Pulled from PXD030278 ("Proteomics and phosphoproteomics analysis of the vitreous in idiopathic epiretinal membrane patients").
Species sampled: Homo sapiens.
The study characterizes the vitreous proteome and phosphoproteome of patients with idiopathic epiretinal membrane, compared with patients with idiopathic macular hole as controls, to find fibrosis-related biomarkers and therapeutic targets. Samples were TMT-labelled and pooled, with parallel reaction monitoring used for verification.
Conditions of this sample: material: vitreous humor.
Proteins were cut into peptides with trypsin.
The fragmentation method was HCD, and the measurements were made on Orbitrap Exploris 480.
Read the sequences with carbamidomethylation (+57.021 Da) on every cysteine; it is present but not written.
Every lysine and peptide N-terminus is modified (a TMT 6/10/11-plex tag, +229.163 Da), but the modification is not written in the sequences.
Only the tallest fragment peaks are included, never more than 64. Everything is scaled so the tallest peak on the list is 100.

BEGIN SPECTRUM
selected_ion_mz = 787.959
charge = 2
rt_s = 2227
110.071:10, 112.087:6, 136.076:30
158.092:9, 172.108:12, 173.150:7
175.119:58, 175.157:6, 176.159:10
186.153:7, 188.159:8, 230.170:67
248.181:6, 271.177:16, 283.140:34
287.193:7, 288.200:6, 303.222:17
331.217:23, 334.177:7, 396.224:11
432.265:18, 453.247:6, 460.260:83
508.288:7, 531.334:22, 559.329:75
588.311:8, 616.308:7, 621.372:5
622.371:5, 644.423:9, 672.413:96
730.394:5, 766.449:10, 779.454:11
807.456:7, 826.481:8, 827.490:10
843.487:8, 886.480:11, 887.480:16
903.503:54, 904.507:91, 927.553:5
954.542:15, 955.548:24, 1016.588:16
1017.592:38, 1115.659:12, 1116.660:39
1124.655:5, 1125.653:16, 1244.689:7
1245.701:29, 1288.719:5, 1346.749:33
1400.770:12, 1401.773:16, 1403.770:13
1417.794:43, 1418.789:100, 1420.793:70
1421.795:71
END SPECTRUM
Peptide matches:
* TEVLPGQLGYLR 99%
Mods: only the fixed ones; Theoretical neutral mass: 1573.9031 Da; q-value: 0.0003; From protein: Retinol-binding protein 3 (RBP3, P10745); Protein positions: 736-747; Species: Homo sapiens; Precursor neutral mass: 1573.903 Da
Identified fragments: 672.413 -> b4, 460.260 -> b2, 559.329 -> b3, 230.170 -> tag ion, 175.119 -> y1, 903.503 -> y8, 283.140 -> internal PGQ, 136.076 -> imm Y, 331.217 -> b1, 531.334 -> a3, 432.265 -> a2, 303.222 -> a1, 271.177 -> y2-NH3, 1016.588 -> y9, 954.542 -> b7, 1115.659 -> y10, 886.480 -> y8-NH3, 396.224 -> internal LPGQ, 158.092 -> y1-NH3, 826.481 -> b6, 508.288 -> y4, 1244.689 -> y11, 616.308 -> internal PGQLGY, 334.177 -> internal LGY, 453.247 -> internal PGQLG, 288.200 -> y2, 112.087 -> imm R-NH3, 1124.655 -> b9, 621.372 -> y5